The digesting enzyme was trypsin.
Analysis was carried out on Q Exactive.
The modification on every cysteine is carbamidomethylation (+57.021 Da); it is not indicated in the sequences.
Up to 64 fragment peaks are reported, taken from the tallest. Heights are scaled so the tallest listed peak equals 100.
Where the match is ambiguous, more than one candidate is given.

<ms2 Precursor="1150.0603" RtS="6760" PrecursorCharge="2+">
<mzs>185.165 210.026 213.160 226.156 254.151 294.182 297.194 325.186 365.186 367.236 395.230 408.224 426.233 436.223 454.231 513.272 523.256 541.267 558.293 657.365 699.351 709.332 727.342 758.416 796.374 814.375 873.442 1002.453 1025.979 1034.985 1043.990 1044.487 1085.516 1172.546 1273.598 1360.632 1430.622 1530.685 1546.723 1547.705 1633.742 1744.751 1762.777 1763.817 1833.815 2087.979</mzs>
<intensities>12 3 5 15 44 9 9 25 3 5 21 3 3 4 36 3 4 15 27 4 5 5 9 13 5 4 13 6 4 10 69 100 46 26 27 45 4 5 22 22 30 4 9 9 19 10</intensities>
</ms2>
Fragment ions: 294.182 y2 | 395.230 y3 | 558.293 y4 | 657.365 y5 | 758.416 y6 | 873.442 y7 | 1085.516 y9 | 1172.546 y10 | 1273.598 y11 | 1360.632 y12 | 1546.723 y13 | 1633.742 y14 | 1762.777 y15 | 1833.815 y16 | 1043.990 y19++ | 213.160 b2 | 367.236 b4 | 541.267 y4-NH3 | 1744.751 y15-H2O | 1034.985 y19-H2O++ | 185.165 a2 | 254.151 int VPG | 325.186 int PGVA | 454.231 int PGVAE | 1044.487 y19++ isotope
Likeliest peptide: IVPGVAESWSTSPDDTVYTFK, 99%
PTMs: none | Calculated monoisotopic mass: 2298.1056 Da | Bonds covered: 16 of 20 | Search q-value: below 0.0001 | Order taken from the database: I1-V2, P3-G4, P13-D14, F20-K21